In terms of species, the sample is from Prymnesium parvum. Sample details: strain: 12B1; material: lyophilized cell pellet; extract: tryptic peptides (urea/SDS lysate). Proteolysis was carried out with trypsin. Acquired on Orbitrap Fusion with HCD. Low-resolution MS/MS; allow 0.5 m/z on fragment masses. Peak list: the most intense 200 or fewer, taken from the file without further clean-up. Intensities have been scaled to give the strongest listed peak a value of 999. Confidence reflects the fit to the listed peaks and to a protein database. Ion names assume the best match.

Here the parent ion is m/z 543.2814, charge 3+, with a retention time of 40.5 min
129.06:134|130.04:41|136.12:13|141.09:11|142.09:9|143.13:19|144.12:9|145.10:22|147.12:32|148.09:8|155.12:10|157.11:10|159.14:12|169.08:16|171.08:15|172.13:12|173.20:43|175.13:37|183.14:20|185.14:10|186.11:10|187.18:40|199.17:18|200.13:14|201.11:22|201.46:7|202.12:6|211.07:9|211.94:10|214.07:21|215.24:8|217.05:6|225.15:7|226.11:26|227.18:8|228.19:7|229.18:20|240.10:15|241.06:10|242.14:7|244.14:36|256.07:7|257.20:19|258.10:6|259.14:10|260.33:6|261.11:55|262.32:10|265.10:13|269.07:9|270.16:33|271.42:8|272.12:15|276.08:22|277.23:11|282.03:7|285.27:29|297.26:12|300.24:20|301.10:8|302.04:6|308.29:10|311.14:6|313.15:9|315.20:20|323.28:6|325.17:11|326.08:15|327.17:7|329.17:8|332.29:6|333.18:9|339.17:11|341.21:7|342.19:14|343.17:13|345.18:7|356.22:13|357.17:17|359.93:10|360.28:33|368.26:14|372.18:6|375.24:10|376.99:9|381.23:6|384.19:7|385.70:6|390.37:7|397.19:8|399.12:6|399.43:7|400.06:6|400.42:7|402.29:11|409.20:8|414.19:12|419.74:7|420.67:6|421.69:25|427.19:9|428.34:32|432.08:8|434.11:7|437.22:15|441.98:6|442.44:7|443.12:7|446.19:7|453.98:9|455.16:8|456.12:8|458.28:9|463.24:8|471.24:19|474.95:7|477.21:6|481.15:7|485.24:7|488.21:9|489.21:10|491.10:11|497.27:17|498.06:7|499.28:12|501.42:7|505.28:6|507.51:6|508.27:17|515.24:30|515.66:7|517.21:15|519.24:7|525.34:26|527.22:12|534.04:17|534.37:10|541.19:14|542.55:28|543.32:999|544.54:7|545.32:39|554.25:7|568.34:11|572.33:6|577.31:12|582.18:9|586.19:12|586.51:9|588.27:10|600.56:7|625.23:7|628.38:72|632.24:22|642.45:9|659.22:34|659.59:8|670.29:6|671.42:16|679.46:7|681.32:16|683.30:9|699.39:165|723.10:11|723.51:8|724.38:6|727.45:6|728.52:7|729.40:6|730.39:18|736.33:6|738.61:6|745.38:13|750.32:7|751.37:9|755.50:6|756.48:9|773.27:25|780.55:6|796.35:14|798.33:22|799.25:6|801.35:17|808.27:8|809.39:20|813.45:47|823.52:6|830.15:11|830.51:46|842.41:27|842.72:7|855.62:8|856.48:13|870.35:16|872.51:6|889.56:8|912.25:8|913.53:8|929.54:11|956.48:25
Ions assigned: y1 147.12; y2 261.11; y3 360.28; y5 545.32; y6 659.22; y7 773.27; y8 830.51; y9 929.54; b3 272.12; b5 515.24; b6 628.38; b7 699.39; b9^2+ 428.34; y1-H2O 129.06; y3-H2O 342.19; y4-NH3 471.24; b5-H2O 497.27; b7-H2O 681.32; a2 145.10; a7 671.42
Best candidate: DGVKDIAVGNNGQVNK
ID confidence: very strong, 99%
Elemental formula: C67H114N22O25; Mass error: -6.2 ppm; Cleavages seen: 11 of 15; From protein: VCBS repeat-containing protein (AB1Y20_021665, A0AB34JKC1); Position in protein: 909-924; Organism: Prymnesium parvum; Precursor neutral mass: 1626.822 Da